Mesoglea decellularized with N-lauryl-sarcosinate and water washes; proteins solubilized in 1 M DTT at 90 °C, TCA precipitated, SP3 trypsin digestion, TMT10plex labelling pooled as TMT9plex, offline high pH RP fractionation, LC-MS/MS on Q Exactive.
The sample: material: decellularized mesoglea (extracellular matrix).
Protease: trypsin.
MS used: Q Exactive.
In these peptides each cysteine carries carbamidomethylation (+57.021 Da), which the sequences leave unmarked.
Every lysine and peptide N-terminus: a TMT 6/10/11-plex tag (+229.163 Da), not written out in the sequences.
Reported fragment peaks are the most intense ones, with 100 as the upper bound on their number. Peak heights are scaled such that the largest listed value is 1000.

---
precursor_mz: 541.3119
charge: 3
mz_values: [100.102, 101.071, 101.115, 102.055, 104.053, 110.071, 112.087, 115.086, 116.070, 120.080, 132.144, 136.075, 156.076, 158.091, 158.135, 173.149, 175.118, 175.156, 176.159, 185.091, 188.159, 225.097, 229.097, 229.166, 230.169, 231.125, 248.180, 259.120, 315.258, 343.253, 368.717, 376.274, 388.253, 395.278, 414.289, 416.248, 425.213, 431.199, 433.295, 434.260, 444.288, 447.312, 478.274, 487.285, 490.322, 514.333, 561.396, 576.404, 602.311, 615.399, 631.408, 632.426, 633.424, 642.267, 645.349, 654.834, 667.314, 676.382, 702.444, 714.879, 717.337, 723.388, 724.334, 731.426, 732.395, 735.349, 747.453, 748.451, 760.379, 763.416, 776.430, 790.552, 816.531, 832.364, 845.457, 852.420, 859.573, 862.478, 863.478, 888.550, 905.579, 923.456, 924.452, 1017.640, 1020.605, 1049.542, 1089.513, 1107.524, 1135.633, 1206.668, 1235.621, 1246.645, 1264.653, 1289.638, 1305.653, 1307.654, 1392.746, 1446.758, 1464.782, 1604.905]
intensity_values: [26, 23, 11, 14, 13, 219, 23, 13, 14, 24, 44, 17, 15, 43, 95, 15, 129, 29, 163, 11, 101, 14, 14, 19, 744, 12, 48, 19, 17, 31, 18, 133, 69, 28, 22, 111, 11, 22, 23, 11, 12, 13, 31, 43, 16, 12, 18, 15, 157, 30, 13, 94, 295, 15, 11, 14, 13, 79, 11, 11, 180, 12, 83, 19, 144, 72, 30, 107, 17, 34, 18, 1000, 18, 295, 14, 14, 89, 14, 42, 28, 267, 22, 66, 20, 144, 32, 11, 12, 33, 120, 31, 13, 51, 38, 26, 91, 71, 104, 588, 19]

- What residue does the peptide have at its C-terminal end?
  It is lysine (K).

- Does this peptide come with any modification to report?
  Negative.

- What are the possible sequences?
  1. WADDDGKK | near certain

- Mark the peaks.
  230.169 = intact tag | 376.274 = y1 | 388.253 = a1 | 416.248 = b1 | 444.288 = y4-18^2 | 487.285 = b2 | 602.311 = b3 | 717.337 = b4 | 790.552 = y3 | 832.364 = b5 | 888.550 = y4-17 | 905.579 = y4 | 1020.605 = y5 | 1135.633 = y6 | 1206.668 = y7 | 1246.645 = b7